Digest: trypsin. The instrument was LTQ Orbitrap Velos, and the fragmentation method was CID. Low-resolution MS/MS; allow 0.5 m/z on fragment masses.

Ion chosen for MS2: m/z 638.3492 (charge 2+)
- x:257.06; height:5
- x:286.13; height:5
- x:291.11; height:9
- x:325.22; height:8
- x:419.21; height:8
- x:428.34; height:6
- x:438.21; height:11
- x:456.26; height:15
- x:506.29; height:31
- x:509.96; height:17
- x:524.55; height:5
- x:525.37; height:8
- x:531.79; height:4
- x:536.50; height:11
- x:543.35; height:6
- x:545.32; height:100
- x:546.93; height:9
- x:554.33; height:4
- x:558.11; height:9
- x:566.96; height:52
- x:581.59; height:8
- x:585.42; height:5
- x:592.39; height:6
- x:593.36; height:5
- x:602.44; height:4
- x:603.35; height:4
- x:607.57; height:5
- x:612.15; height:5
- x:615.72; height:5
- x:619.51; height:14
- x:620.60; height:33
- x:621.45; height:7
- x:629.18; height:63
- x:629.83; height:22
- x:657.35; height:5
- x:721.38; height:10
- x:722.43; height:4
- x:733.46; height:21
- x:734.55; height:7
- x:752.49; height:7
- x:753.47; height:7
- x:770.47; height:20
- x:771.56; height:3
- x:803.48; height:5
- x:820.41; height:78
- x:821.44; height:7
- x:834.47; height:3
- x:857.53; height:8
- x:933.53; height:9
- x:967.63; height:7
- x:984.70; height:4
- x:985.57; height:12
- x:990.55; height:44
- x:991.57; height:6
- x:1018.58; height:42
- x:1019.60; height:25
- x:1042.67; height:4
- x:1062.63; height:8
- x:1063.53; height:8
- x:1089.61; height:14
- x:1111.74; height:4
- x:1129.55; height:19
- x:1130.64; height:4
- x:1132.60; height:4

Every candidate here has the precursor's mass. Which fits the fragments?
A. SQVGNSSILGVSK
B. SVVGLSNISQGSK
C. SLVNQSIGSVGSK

It is B, SVVGLSNISQGSK. The counts of b and y ions that match are 2 for A, 19 for B and 6 for C.

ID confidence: 0.99
Peak identities:
291.11,y3
419.21,y4
506.29,y5
619.51,y6
733.46,y7
820.41,y8
933.53,y9
990.55,y10
1089.61,y11
545.32,y11++
286.13,b3
456.26,b5
543.35,b6
657.35,b7
770.47,b8
857.53,b9
985.57,b10
1042.67,b11
1129.55,b12
803.48,y8-NH3
536.50,y11-H2O++
325.22,b4-H2O
438.21,b5-H2O
525.37,b6-H2O
752.49,b8-H2O
967.63,b10-H2O
1111.74,b12-H2O
428.34,a5
629.18,p-H2O++
734.55,y7 M+1
771.56,b8 M+1
821.44,y8 M+1
991.57,y10 M+1
1130.64,b12 M+1